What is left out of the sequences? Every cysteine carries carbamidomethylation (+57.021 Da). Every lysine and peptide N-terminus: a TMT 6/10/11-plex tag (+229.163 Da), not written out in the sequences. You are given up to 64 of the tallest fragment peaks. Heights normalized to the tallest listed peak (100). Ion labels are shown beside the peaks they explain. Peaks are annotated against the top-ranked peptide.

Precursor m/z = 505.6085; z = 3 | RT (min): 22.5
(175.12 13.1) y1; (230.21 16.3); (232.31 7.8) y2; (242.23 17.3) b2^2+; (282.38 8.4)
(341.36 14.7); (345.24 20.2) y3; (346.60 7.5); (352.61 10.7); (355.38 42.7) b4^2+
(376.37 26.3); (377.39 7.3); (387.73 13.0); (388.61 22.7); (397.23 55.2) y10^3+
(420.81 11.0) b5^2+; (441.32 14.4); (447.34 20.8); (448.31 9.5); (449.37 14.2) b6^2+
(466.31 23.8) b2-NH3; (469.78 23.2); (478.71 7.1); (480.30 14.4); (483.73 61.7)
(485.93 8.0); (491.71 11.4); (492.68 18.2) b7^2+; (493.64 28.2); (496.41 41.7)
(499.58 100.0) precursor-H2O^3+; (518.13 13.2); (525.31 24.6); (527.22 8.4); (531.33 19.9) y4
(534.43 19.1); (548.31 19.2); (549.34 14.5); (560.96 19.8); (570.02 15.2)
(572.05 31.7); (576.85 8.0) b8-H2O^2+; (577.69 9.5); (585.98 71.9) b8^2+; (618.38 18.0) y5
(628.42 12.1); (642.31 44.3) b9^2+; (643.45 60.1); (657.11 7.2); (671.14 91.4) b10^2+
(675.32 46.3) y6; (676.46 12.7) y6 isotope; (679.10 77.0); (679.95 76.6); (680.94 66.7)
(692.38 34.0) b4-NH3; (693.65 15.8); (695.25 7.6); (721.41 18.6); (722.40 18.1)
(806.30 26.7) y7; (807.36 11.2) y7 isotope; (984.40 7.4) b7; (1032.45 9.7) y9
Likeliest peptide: PRPEMGSWLGR, near certain, 99%
Mods: only the fixed ones | Elemental formula: C64[13C]4H108N19[15N]O17S | Explained intensity: 45% | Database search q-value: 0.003 | Protein: Uncharacterized protein KIAA1671 (KIAA1671, Q9BY89) | Order not fixed by the main ion series: P3-E4

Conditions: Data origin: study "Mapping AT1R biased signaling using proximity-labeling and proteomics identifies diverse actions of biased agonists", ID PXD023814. The sample was taken from Homo sapiens. Sample details: material: cells (streptavidin-enriched proximity-labeled proteins); genotype: doxycycline-inducible AT1R-APEX overexpression; extract: biotin-streptavidin enrichment; method: TMT multiplexed labeling, Orbitrap. Digested with trypsin. Fragmentation by CID. MS2 resolution: low (0.5 m/z tolerance).